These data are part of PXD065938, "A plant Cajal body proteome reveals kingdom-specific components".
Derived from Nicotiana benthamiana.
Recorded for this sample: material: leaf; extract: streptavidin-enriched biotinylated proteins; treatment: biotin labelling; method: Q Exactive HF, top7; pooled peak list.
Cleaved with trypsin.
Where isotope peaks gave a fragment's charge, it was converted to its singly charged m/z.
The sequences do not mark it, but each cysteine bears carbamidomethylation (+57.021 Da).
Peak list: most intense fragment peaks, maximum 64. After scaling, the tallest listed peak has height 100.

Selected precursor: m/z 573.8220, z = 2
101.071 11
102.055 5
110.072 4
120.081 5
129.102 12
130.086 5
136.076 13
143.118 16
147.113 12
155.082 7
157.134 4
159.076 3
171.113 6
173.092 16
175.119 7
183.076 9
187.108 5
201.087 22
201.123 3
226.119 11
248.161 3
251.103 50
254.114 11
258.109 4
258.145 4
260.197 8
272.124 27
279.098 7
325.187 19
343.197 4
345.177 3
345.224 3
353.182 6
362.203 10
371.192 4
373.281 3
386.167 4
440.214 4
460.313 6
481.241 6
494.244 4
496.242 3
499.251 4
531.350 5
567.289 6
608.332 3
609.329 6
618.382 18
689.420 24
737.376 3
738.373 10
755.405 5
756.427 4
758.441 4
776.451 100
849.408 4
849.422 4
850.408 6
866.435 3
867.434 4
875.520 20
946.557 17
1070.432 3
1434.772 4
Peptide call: EAAVSASASILK
Confidence: 99%
Formula: C49H87N13O18
Calculated monoisotopic mass: 1145.6292 Da
Explained intensity: 61%
Bonds covered: 10 of 11
Source protein: Protease Do-like 2, chloroplastic isoform X1 (LOC107816989, A0A1S4CAS5)
Residues: 574-585
Measured neutral mass: 1145.629 Da
Peak identities: 102.055: a1; 129.102: y1-H2O; 130.086: y1-NH3; 143.118: AV-CO internal; 147.113: y1; 159.076: SA internal; 171.113: AV internal; 173.092: a2; 183.076: b2-H2O; 187.108: VS internal; 201.087: b2; 201.123: SI internal; 254.114: b3-H2O; 258.145: AVS internal; 260.197: y2; 272.124: b3; 343.197: a4; 345.177: VSAS internal; 353.182: b4-H2O; 371.192: b4; 373.281: y3; 440.214: b5-H2O; 460.313: y4; 531.350: y5; 618.382: y6; 689.420: y7; 758.441: y8-H2O; 776.451: y8; 875.520: y9; 946.557: y10